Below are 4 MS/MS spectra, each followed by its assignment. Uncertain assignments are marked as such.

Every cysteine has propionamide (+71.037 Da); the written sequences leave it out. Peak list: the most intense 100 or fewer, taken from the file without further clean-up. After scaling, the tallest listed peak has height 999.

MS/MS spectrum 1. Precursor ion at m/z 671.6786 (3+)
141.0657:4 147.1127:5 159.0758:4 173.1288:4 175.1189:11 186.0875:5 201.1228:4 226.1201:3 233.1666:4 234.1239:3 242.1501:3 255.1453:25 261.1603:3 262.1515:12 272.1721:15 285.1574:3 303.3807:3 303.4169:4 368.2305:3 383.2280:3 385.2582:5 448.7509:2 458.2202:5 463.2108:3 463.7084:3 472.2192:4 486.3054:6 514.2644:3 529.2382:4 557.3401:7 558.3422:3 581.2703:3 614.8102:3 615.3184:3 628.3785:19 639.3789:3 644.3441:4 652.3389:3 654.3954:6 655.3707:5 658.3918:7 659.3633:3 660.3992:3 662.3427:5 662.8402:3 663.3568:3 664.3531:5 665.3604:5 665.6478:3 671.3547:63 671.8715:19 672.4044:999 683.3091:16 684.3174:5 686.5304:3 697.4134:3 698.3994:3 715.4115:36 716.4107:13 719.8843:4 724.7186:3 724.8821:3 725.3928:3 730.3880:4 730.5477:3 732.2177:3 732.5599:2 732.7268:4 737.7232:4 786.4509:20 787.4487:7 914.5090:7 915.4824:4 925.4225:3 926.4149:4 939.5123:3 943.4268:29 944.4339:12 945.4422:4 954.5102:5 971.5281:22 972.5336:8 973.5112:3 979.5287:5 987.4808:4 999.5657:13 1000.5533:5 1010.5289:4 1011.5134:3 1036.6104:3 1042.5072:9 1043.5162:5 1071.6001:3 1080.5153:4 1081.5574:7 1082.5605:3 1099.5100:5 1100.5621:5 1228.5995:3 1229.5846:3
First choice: KNGN(deam)GGPGPYVGQAGTATLPR
Confidence: 60%
Lower-ranked matches: KN(deam)GNGGPGPYVGQAGTATLPR (prob. 35%)
Annotated peaks under the best match: y7 715.4115 | b10 943.4268 | y2-NH3 255.1453 | y10 971.5281 | y8 786.4509 | b8 683.3091 | y2 272.1721 | y7+i 716.4107 | b10+i 944.4339 | y1 175.1189 | b11 1042.5072 | y10+i 972.5336 | y9 914.5090 | y8+i 787.4487 | y6 658.3918 | y5 557.3401 | y4 486.3054 | y10-NH3 954.5102 | internal GQ 186.0875 | b8+i 684.3174 | b12 1099.5100 | b11+i 1043.5162 | y3 385.2582 | b10+2i 945.4422 | b10-NH3 926.4149 | internal GT 159.0758 | b5 472.2192 | b6 529.2382 | internal GT-H2O 141.0657 | y3-NH3 368.2305 | internal ATLP 383.2280 | y5+i 558.3422 | b2-NH3 226.1201 | internal PGPYV 514.2644 | b10-NH3(2+) 463.7084 | y7-H2O 697.4134 | b10-H2O 925.4225 | b10-H2O(2+) 463.2108 | internal VGQ 285.1574 | y9-H2O(2+) 448.7509

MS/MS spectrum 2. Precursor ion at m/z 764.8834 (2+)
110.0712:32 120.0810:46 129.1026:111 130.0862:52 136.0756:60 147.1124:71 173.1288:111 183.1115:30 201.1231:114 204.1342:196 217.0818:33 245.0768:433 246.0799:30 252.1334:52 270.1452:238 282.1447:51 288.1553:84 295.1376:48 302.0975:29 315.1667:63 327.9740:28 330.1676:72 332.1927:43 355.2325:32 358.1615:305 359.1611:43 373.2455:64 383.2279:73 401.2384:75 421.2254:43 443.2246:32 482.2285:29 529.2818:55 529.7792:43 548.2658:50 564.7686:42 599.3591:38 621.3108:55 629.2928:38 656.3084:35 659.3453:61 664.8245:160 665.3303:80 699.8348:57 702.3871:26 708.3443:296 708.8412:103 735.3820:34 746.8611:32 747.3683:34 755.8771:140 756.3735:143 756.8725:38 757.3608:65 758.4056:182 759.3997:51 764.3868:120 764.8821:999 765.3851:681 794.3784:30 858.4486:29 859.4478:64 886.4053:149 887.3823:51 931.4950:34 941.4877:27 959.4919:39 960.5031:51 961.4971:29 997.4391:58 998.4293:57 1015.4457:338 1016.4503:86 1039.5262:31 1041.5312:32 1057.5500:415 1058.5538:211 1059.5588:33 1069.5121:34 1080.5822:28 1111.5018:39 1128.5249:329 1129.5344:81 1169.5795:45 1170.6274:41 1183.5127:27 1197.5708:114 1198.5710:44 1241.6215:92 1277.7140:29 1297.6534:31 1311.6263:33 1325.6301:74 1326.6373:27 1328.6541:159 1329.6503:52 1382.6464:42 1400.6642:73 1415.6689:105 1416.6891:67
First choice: ISSLLEEQFQQGK, carrying a sodium ion in place of a proton (+21.982 Da) at an undetermined site
Confidence: 90%
Annotated peaks: parent(2+) 764.8821 | parent(2+)+i 765.3851 | y8 1015.4457 | y9 1128.5249 | y12(2+) 708.3443 | b3-H2O 270.1452 | y2 204.1342 | y11(2+) 664.8245 | y11 1328.6541 | y7 886.4053 | parent-NH3(2+) 756.3735 | parent-H2O(2+) 755.8771 | b2 201.1231 | b10 1197.5708 | y1-H2O 129.1026 | a2 173.1288 | y12 1415.6689 | y12(2+)+i 708.8412 | y10 1241.6215 | y8+i 1016.4503 | b3 288.1553 | y9+i 1129.5344 | y11(2+)+i 665.3303 | b4 401.2384 | b11 1325.6301 | b4-H2O 383.2279 | y1 147.1124 | a4 373.2455 | y3-NH3 315.1667 | y8-H2O 997.4391 | y12-NH3(2+) 699.8348 | y8-NH3 998.4293 | y10(2+) 621.3108 | y1-NH3 130.0862 | y11+i 1329.6503 | immonium F 120.0810 | a10 1169.5795 | b10+i 1198.5710 | y3 332.1927 | y9(2+) 564.7686 | b12 1382.6464 | y9-NH3 1111.5018 | parent-NH3(2+)+i 756.8725 | y11-NH3(2+) 656.3084 | y6 735.3820 | b9 1069.5121 | y11-NH3 1311.6263 | y4-NH3 443.2246 | b7 794.3784 | b2-H2O 183.1115 | b11+i 1326.6373

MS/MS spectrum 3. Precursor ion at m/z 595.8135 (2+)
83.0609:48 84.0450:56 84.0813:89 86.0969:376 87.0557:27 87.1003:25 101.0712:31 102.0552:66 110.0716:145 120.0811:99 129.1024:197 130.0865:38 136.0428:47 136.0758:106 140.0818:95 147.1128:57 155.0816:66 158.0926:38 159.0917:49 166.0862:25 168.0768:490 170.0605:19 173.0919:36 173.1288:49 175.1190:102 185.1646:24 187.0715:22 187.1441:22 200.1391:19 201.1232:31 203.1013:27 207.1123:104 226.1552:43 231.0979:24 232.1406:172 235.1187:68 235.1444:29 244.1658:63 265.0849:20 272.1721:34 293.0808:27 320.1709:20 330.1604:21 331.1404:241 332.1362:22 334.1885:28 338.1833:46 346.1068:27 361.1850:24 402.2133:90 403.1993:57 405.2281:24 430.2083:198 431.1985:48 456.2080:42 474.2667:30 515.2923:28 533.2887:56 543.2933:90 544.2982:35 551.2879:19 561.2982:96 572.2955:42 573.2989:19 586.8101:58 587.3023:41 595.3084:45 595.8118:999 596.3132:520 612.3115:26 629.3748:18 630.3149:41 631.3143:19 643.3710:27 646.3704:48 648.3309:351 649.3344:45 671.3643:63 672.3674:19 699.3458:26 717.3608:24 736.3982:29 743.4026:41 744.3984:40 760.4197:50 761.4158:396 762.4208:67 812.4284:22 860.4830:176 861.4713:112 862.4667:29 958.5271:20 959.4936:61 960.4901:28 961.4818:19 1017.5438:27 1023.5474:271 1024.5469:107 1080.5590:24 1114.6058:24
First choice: none found

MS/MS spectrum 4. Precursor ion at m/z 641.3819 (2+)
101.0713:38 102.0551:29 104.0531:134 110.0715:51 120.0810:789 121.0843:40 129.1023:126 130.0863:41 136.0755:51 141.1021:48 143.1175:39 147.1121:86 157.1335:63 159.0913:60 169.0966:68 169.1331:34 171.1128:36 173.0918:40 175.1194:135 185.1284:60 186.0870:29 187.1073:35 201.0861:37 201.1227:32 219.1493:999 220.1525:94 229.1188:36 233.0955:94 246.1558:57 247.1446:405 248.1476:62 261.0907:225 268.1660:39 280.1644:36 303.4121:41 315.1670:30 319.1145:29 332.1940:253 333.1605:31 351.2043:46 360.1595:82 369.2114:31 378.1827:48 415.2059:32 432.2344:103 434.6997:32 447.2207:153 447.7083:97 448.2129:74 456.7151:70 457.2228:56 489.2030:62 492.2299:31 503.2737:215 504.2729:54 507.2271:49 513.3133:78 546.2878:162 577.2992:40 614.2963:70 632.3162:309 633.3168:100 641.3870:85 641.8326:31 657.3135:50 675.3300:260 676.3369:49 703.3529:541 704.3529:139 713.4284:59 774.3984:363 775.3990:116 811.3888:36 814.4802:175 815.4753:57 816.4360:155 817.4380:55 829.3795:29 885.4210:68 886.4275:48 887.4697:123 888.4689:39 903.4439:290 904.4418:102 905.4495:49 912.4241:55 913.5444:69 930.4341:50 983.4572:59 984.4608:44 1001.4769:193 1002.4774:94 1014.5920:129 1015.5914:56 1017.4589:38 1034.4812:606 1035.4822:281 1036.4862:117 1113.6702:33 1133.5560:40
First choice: not identified

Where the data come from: The sample originates from Homo sapiens. The sample: material: anti-Flag immunoprecipitate from whole-cell lysate; extract: Flag affinity pull-down, SDS-PAGE gel bands. For digestion, trypsin was used. Which instrument and fragmentation? Q Exactive HF and HCD.